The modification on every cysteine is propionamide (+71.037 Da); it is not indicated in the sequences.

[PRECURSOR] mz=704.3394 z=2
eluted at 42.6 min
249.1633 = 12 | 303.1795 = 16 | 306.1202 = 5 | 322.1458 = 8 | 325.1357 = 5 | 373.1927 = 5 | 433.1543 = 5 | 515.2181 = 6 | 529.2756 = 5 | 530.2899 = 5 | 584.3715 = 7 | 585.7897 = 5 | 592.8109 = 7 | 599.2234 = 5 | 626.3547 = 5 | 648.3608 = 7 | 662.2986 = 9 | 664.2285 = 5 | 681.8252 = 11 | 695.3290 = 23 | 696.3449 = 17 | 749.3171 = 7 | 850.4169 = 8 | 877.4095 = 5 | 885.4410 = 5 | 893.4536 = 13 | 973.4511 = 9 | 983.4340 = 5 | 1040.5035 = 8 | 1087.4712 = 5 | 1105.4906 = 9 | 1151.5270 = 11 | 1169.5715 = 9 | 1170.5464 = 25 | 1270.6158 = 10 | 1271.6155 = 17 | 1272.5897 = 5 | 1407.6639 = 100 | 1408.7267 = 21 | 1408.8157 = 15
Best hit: HTEFFSQLDQR (prob. 99%)
Calculated monoisotopic mass: 1406.6579 Da
Error: +4.5 ppm
Explained intensity: 29%
Backbone bonds with an ion: 7 of 10
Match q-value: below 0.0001
Source protein: Nesprin-1 (SYNE1, Q8NF91)
Residues: 963-973
Organism: Homo sapiens
Precursor neutral mass: 1406.664 Da
Explained peaks: y2 303.1795, b4 515.2181, b5 662.2986, precursor-H2O 2+ 695.3290, b6 749.3171, y7 893.4536, b8-NH3 973.4511, y8 1040.5035, b9-H2O 1087.4712, b9 1105.4906, y9-H2O 1151.5270, y9 1169.5715, y10 1270.6158

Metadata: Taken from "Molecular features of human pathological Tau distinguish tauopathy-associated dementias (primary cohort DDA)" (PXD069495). The sample was obtained from Homo sapiens. Sample details: material: cerebral cortex; clinical group: chronic traumatic encephalopathy; extract: sarkosyl-insoluble fraction. The digesting enzyme was trypsin. Mass spectrometer used: timsTOF Pro.